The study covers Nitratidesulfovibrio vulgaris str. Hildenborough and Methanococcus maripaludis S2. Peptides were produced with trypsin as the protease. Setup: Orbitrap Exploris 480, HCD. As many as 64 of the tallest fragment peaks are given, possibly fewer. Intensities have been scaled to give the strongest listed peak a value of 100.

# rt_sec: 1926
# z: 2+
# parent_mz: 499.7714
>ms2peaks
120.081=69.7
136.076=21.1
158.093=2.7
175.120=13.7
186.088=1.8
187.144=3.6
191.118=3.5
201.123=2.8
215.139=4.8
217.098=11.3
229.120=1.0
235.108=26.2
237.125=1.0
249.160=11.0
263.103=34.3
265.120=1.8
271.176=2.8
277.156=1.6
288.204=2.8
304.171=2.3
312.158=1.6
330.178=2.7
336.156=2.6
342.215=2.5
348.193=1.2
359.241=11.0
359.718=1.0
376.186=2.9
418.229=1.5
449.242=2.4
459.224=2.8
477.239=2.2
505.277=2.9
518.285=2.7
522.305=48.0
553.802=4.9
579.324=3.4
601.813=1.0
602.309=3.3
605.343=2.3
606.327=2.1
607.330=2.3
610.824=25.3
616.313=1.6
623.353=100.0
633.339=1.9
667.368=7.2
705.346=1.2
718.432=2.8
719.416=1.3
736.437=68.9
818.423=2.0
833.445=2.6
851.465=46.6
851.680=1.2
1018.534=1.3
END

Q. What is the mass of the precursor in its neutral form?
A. Taking the proton mass 1.00728 off the m/z and then multiplying by 2 gives 997.528 Da.

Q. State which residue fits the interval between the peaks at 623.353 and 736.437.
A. The residue mass of leucine or isoleucine (L/I) is 113.084, which matches the gap of 113.084.

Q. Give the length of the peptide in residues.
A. It has 8 residues.

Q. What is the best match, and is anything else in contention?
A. FDITYALR 0.99

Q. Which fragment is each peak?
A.
175.120: y1
288.204: y2
359.241: y3
522.305: y4
623.353: y5
736.437: y6
851.465: y7
263.103: b2
376.186: b3
477.239: b4
158.093: y1-NH3
271.176: y2-NH3
342.215: y3-NH3
505.277: y4-NH3
605.343: y5-H2O
606.327: y5-NH3
718.432: y6-H2O
719.416: y6-NH3
359.718: y6-H2O 2+
459.224: b4-H2O
235.108: a2
348.193: a3
449.242: a4
187.144: int. IT-CO
201.123: int. DI-CO
215.139: int. IT
229.120: int. DI
237.125: int. TY-CO
265.120: int. TY
336.156: int. TYA
120.081: immonium F
136.076: immonium Y

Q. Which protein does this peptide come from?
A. F420-non-reducing hydrogenase vhu iron-sulfur subunit D (vhuD, Q6LWL3, Methanococcus maripaludis), residues 44 to 51.

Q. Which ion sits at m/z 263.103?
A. The peak at m/z 263.103 is b2: the first 2 residues (FD), charge 1+.

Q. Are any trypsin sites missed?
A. No.

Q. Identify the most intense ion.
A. m/z 623.353, ion y5, the last 5 residues (TYALR), charge 1+.